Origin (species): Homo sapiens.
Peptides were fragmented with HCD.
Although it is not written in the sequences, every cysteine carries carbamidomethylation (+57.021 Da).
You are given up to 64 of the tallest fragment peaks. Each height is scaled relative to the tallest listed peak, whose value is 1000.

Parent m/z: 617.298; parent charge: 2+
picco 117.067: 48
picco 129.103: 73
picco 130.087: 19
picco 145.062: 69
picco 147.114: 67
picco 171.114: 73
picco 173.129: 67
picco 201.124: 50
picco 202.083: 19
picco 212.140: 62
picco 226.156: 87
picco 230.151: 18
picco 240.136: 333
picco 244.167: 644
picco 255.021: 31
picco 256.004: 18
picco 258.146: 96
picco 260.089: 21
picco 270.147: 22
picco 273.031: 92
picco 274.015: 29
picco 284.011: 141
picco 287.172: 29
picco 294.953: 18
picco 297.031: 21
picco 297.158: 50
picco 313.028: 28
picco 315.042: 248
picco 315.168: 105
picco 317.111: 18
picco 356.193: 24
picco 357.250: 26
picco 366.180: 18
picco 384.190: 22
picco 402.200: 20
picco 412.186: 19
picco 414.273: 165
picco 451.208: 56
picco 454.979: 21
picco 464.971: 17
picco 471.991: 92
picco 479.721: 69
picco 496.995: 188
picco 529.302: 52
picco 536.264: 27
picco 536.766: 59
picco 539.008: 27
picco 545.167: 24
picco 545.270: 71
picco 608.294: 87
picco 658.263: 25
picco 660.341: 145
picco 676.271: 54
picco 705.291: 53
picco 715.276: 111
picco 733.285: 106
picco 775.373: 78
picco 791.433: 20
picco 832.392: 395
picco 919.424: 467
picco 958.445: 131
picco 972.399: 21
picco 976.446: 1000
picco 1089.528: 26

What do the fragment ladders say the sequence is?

The precursor sits at m/z 617.298 with charge 2+, so the neutral mass is 1232.581 Da.

Take water plus a proton (19.018) as the start and read the y series from the C-terminus:
y1 147.114: +128.096 = K
y2 244.167: +97.053 = P
y3 357.250: +113.083 = L/I
y4 414.273: +57.023 = G
y5 529.302: +115.029 = D
y6 660.341: +131.039 = M
y7 775.373: +115.032 = D
y8 832.392: +57.019 = G
y9 919.424: +87.032 = S
y10 976.446: +57.022 = G
y11 1089.528: +113.082 = L/I
Subtracting the last y ion from MH+: 144.06 = possibly G + S (order not shown)

For the b series, read from the N-terminus and start from a proton (1.007):
b2 145.062: +144.055 = possibly G + S (order not shown)
b3 258.146: +113.084 = L/I
b4 315.168: +57.022 = G
b5 402.200: +87.032 = S
b 705.291: +303.091 = a stretch that the mass alone does not identify

What the steps support is {144.055}LGSGDMDGLPK; they leave the rest open. Leu and Ile weigh the same, so both are written L.

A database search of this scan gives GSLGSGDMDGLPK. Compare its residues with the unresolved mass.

- GS: calculated 144.053, observed 144.055
The whole peptide comes to 1232.571 Da, against 1232.581 measured.

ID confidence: 99%
Annotation: 117.067 a2 | 129.103 y1-H2O | 130.087 y1-NH3 | 145.062 b2 | 147.114 y1 | 171.114 internal LG | 173.129 internal SL-CO | 201.124 internal SL | 202.083 internal GSG | 226.156 y2-H2O | 230.151 a3 | 240.136 b3-H2O | 244.167 y2 | 258.146 b3 | 260.089 internal SGD | 287.172 a4 | 297.158 b4-H2O | 315.168 b4 | 317.111 internal GSGD | 357.250 y3 | 384.190 b5-H2O | 402.200 b5 | 414.273 y4 | 451.208 y9-H2O++ | 479.721 y10-H2O++ | 529.302 y5 | 536.264 y11-H2O++ | 545.270 y11++ | 608.294 parent-H2O++ | 660.341 y6 | 705.291 b8 | 775.373 y7 | 832.392 y8 | 919.424 y9 | 976.446 y10 | 1089.528 y11